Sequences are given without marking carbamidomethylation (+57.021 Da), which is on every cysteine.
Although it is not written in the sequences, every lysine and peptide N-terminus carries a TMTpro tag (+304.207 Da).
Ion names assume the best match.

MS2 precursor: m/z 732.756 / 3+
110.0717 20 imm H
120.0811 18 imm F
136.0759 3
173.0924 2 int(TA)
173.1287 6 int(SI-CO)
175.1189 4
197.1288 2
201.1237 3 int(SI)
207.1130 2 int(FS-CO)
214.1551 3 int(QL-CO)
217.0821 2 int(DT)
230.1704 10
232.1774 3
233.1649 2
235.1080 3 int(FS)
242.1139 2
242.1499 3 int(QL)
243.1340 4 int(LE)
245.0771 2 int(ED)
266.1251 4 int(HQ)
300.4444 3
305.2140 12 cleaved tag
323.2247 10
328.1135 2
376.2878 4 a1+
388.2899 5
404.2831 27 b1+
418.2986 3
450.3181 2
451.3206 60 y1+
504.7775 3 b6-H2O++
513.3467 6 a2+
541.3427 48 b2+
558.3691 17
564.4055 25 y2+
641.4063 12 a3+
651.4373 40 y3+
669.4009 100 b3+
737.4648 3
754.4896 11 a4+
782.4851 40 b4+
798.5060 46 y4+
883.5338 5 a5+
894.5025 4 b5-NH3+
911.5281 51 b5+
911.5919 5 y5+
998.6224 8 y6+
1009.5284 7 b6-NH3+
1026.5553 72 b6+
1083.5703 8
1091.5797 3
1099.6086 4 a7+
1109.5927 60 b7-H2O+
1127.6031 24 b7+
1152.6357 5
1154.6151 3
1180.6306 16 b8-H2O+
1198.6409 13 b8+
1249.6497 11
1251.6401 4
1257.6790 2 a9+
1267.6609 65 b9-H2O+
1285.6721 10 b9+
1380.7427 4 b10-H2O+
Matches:
#1 VHQLEDTASIFSLK (very strong, 99%)
Chemical formula: C87[13C]14H164N20[15N]4O29
Calculated monoisotopic mass: 2195.2447 Da
Bonds covered: 13 of 13
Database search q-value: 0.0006
From protein: Cyclin-dependent kinase 18 (CDK18, Q07002)
Protein's organism: Homo sapiens
Neutral mass: 2195.246 Da

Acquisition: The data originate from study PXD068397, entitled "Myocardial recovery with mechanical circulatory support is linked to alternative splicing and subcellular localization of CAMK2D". The biological material was derived from Homo sapiens. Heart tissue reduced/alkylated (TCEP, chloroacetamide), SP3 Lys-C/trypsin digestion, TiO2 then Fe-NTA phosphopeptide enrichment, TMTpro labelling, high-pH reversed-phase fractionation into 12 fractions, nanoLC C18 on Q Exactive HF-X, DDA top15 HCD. The protein sample was treated with trypsin for digestion. The instrument was Q Exactive HF-X. Where isotope peaks gave a fragment's charge, it was converted to its singly charged m/z.